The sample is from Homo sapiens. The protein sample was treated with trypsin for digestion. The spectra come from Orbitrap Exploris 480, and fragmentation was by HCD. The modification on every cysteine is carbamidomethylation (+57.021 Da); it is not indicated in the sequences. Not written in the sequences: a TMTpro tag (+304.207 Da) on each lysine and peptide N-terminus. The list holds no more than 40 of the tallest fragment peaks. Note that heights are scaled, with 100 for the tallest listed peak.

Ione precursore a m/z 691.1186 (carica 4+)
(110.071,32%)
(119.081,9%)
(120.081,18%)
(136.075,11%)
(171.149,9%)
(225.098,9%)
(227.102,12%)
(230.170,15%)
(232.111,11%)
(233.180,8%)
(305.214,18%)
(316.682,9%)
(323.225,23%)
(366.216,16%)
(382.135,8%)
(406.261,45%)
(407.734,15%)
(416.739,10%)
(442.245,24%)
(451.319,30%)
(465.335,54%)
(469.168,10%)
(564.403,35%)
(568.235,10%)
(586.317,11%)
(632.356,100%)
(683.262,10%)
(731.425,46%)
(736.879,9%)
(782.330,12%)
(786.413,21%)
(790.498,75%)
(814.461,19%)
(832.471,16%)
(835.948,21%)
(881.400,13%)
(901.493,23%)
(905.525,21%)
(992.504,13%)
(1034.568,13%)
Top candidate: TPEVTCVVVDVSHEDPE[+14.0157]VK (about even)
Peak assignments:
(110.071,32%) = immonium H
(119.081,9%) = unknown
(120.081,18%) = unknown
(136.075,11%) = unknown
(171.149,9%) = unknown
(225.098,9%) = internal-SH
(227.102,12%) = internal-PE
(230.170,15%) = unknown
(232.111,11%) = unknown
(233.180,8%) = unknown
(305.214,18%) = whole tag
(316.682,9%) = unknown
(323.225,23%) = unknown
(366.216,16%) = unknown
(382.135,8%) = internal-HED
(406.261,45%) = b1+
(407.734,15%) = unknown
(416.739,10%) = unknown
(442.245,24%) = unknown
(451.319,30%) = y1+
(465.335,54%) = unknown
(469.168,10%) = internal-SHED
(564.403,35%) = unknown
(568.235,10%) = unknown
(586.317,11%) = y7++
(632.356,100%) = b3+
(683.262,10%) = unknown
(731.425,46%) = b4+
(736.879,9%) = y10++
(782.330,12%) = unknown
(786.413,21%) = y11++
(790.498,75%) = y4+
(814.461,19%) = b5-H2O+
(832.471,16%) = b5+
(835.948,21%) = y12++
(881.400,13%) = unknown
(901.493,23%) = unknown
(905.525,21%) = y5+
(992.504,13%) = b6+
(1034.568,13%) = y6+